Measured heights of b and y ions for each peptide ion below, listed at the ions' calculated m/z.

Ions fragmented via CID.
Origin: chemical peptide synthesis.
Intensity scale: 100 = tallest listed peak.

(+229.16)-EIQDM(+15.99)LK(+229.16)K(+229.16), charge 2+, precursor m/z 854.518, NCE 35
-----
359.213 / 16 (b1)
376.276 / 22 (y1)
472.297 / 13 (b2)
497.330 / 33 (y4++)
554.844 / 1 (y5++)
600.355 / 13 (b3)
618.873 / 8 (y6++)
666.883 / 11 (b7++)
675.415 / 28 (y7++)
715.382 / 100 (b4)
733.534 / 13 (y2)
846.618 / 10 (y3)
862.418 / 2 (b5)
975.502 / 6 (b6)
993.653 / 52 (y4)
1108.680 / 12 (y5)
1236.739 / 9 (y6)
1332.760 / 14 (b7)
1349.823 / 9 (y7)
-----

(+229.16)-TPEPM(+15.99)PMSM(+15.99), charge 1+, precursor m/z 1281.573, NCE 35
-----
481.179 / 15 (y4)
557.313 / 59 (b3)
654.366 / 4 (b4)
725.267 / 59 (y6)
801.401 / 24 (b5)
951.362 / 100 (y8)
1029.495 / 19 (b7)
1116.527 / 36 (b8)
-----

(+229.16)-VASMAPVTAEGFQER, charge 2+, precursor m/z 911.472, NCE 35
-----
329.239 / 16 (b1)
400.276 / 17 (b2)
432.220 / 1 (y3)
469.222 / 6 (y8++)
487.308 / 24 (b3)
618.348 / 46 (b4)
636.310 / 42 (y5)
689.385 / 78 (b5)
747.356 / 2 (y14++)
765.353 / 6 (y6)
786.438 / 3 (b6)
836.390 / 7 (y7)
885.507 / 13 (b7)
937.437 / 10 (y8)
986.554 / 8 (b8)
1036.506 / 2 (y9)
1057.591 / 6 (b9)
1133.559 / 100 (y10)
1186.634 / 27 (b10)
1204.596 / 40 (y11)
1243.655 / 3 (b11)
1335.636 / 16 (y12)
1390.724 / 6 (b12)
1422.668 / 26 (y13)
1493.705 / 44 (y14)
1518.782 / 3 (b13)
1647.825 / 10 (b14)
-----

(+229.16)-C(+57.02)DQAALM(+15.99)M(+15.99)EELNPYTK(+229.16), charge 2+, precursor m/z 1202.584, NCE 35
-----
376.276 / 11 (y1)
390.201 / 4 (b1)
477.323 / 15 (y2)
505.228 / 52 (b2)
633.286 / 19 (b3)
640.387 / 4 (y3)
704.323 / 26 (b4)
737.440 / 100 (y4)
775.361 / 33 (b5)
851.482 / 37 (y5)
888.445 / 41 (b6)
964.567 / 22 (y6)
1035.480 / 15 (b7)
1093.609 / 22 (y7)
1222.652 / 7 (y8)
1311.558 / 4 (b9)
1369.687 / 7 (y9)
1440.601 / 7 (b10)
1516.723 / 7 (y10)
1553.685 / 7 (b11)
1629.807 / 7 (y11)
1667.728 / 19 (b12)
1700.844 / 4 (y12)
1771.881 / 7 (y13)
1899.939 / 4 (y14)
-----

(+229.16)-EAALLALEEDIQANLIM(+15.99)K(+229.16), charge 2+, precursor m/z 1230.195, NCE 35
-----
359.213 / 7 (b1)
376.276 / 19 (y1)
430.250 / 22 (b2)
501.287 / 41 (b3)
523.311 / 19 (y2)
614.371 / 63 (b4)
636.395 / 15 (y3)
727.455 / 85 (b5)
749.479 / 11 (y4)
798.492 / 100 (b6)
831.453 / 7 (y12++)
863.522 / 37 (y5)
866.971 / 11 (y13++)
911.576 / 56 (b7)
923.513 / 4 (y14++)
934.559 / 33 (y6)
1040.619 / 63 (b8)
1062.618 / 30 (y7)
1169.661 / 48 (b9)
1175.702 / 41 (y8)
1284.688 / 52 (b10)
1290.729 / 22 (y9)
1397.773 / 37 (b11)
1419.771 / 26 (y10)
1525.831 / 37 (b12)
1548.814 / 37 (y11)
1596.868 / 22 (b13)
1661.898 / 33 (y12)
1710.911 / 11 (b14)
1732.935 / 30 (y13)
1823.995 / 15 (b15)
1846.019 / 15 (y14)
1937.079 / 19 (b16)
1959.103 / 4 (y15)
-----

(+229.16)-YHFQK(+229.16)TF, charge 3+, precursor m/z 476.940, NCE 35
-----
166.086 / 3 (y1)
265.650 / 13 (b2++)
267.134 / 10 (y2)
339.184 / 16 (b3++)
376.729 / 3 (y4++)
393.234 / 10 (b1)
403.213 / 47 (b4++)
450.263 / 32 (y5++)
518.792 / 2 (y6++)
530.292 / 100 (b2)
581.842 / 27 (b5++)
624.392 / 60 (y3)
632.366 / 2 (b6++)
677.361 / 18 (b3)
752.450 / 24 (y4)
899.519 / 3 (y5)
-----

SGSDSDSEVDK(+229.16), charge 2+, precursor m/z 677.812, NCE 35
-----
347.120 / 4 (b4)
376.276 / 34 (y1)
434.152 / 9 (b5)
461.240 / 6 (y6++)
491.303 / 100 (y2)
504.756 / 6 (y7++)
549.179 / 15 (b6)
562.269 / 6 (y8++)
590.371 / 85 (y3)
605.785 / 38 (y9++)
634.296 / 47 (y10++)
636.211 / 30 (b7)
719.414 / 15 (y4)
765.253 / 15 (b8)
806.446 / 38 (y5)
864.322 / 21 (b9)
921.473 / 19 (y6)
979.349 / 17 (b10)
1008.505 / 6 (y7)
-----

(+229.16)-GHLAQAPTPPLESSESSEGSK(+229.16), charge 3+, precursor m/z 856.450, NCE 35
-----
368.706 / 7 (y5++)
376.276 / 6 (y1)
404.237 / 10 (b6++)
424.251 / 4 (b2)
463.308 / 6 (y2)
503.288 / 4 (b8++)
520.329 / 28 (y3)
537.335 / 5 (b3)
600.340 / 1 (b10++)
608.372 / 7 (b4)
649.372 / 13 (y4)
656.882 / 4 (b11++)
721.404 / 13 (b12++)
733.365 / 1 (y12++)
736.404 / 36 (y5)
764.920 / 5 (b13++)
781.891 / 100 (y13++)
807.467 / 41 (b6)
808.436 / 17 (b14++)
823.436 / 26 (y6)
872.957 / 13 (b15++)
880.941 / 15 (y15++)
904.520 / 1 (b7)
916.460 / 18 (y16++)
952.478 / 11 (y7)
959.989 / 7 (b17++)
1005.568 / 62 (b8)
1016.008 / 14 (y18++)
1024.510 / 42 (b18++)
1039.510 / 10 (y8)
1053.021 / 7 (b19++)
1072.550 / 1 (y19++)
1096.537 / 11 (b20++)
1126.542 / 18 (y9)
1255.585 / 6 (y10)
1312.757 / 2 (b11)
1368.669 / 1 (y11)
1441.800 / 2 (b12)
1465.722 / 4 (y12)
1562.775 / 7 (y13)
1760.875 / 2 (y15)
-----

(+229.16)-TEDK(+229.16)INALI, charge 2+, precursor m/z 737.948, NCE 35
-----
331.218 / 3 (b1)
460.260 / 7 (b2)
466.776 / 11 (b4++)
523.318 / 13 (b5++)
575.287 / 51 (b3)
580.340 / 50 (b6++)
615.858 / 100 (b7++)
672.400 / 95 (b8++)
900.608 / 37 (y6)
932.545 / 2 (b4)
1015.635 / 7 (y7)
1045.629 / 3 (b5)
1144.677 / 4 (y8)
1159.672 / 1 (b6)
-----

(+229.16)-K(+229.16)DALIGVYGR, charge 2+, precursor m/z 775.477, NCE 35
-----
395.204 / 4 (y3)
494.272 / 2 (y4)
500.334 / 11 (b5++)
528.845 / 39 (b6++)
551.294 / 13 (y5)
578.379 / 24 (b7++)
587.428 / 16 (b1)
659.910 / 17 (b8++)
664.378 / 8 (y6)
688.421 / 13 (b9++)
702.455 / 93 (b2)
848.499 / 100 (y8)
886.576 / 15 (b4)
963.526 / 18 (y9)
999.660 / 14 (b5)
1056.682 / 10 (b6)
1155.750 / 11 (b7)
1318.813 / 3 (b8)
1375.835 / 11 (b9)
-----

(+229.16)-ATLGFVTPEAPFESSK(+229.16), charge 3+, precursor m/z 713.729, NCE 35
-----
275.674 / 2 (y3++)
301.207 / 3 (b1)
376.276 / 38 (y1)
413.729 / 2 (y5++)
462.255 / 45 (y6++)
463.308 / 20 (y2)
497.774 / 11 (y7++)
515.339 / 5 (b3)
550.340 / 17 (y3)
562.295 / 5 (y8++)
572.361 / 5 (b4)
610.822 / 100 (y9++)
661.346 / 27 (y10++)
679.382 / 26 (y4)
719.429 / 6 (b5)
818.497 / 23 (b6)
826.451 / 5 (y5)
919.545 / 80 (b7)
923.504 / 52 (y6)
994.541 / 5 (y7)
1123.583 / 2 (y8)
1145.640 / 3 (b9)
1216.677 / 27 (b10)
1220.636 / 11 (y9)
-----